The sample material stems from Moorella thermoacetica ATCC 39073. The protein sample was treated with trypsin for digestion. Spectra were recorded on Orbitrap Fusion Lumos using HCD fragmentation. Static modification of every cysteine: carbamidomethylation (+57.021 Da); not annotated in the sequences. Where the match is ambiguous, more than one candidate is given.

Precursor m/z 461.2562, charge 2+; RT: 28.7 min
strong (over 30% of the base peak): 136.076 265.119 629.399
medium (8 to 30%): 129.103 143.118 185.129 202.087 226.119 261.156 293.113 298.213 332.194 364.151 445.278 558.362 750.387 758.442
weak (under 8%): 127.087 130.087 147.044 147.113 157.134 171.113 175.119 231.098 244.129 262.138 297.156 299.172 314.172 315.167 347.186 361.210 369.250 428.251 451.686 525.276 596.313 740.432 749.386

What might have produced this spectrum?
YEAILANK
P(correct): 0.99

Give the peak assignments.
m/z 129.103: y1-H2O
m/z 130.087: y1-NH3
m/z 136.076: Y immonium
m/z 147.113: y1
m/z 157.134: int(AI-CO)
m/z 185.129: int(AI)
m/z 244.129: y2-NH3
m/z 261.156: y2
m/z 265.119: a2
m/z 293.113: b2
m/z 298.213: int(AIL)
m/z 299.172: int(LAN)
m/z 314.172: int(EAI)
m/z 315.167: y3-NH3
m/z 332.194: y3
m/z 364.151: b3
m/z 369.250: int(AILA)
m/z 428.251: y4-NH3
m/z 445.278: y4
m/z 558.362: y5
m/z 629.399: y6
m/z 740.432: y7-H2O
m/z 758.442: y7